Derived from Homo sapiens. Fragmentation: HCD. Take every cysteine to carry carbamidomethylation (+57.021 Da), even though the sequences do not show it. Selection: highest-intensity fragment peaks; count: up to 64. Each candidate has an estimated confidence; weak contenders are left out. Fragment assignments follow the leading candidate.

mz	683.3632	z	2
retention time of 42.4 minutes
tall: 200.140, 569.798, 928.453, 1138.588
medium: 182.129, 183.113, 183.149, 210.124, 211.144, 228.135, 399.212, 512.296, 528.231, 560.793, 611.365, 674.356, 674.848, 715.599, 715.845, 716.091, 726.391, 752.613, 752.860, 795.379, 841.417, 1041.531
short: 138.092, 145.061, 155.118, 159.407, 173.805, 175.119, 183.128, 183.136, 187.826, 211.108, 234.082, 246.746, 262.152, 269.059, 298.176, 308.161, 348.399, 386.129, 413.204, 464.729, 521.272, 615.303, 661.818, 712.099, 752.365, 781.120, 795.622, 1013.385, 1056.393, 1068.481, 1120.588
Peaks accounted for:
y1+ +R: 175.119
y2+ +S: 262.152
y3+ +H: 399.212
y4+ +I: 512.296
y5+ +V: 611.365
y6+ +D: 726.391
y7+ +D: 841.417
y8+ +S: 928.453
y8++: 464.729
y9+ +L: 1041.531
y9++: 521.272
y10+ +P: 1138.588
y10++: 569.798
b2+ +QV: 228.135
y10-H2O+: 1120.588
y10-H2O++: 560.793
b2-H2O+: 210.124
b2-NH3+: 211.108
b3-NH3+: 308.161
a2+: 200.140
p-H2O++: 674.356
p-NH3++: 674.848
PL-CO internal: 183.149
PL internal: 211.144
PLS internal: 298.176
PLSD internal: 413.204
PLSDD internal: 528.231
Putative IDs:
#1 QVPLSDDVIHSR	0.99
Mods: none
Monoisotopic mass: 1364.7048 Da
Precursor error: +5.1 ppm
Matched intensity: 76%
From protein: Protein FAM200C (FAM200C, Q8IZ13)
Protein positions: 138-149
Protein's organism: Homo sapiens
Order not fixed by the main ion series: Q1-V2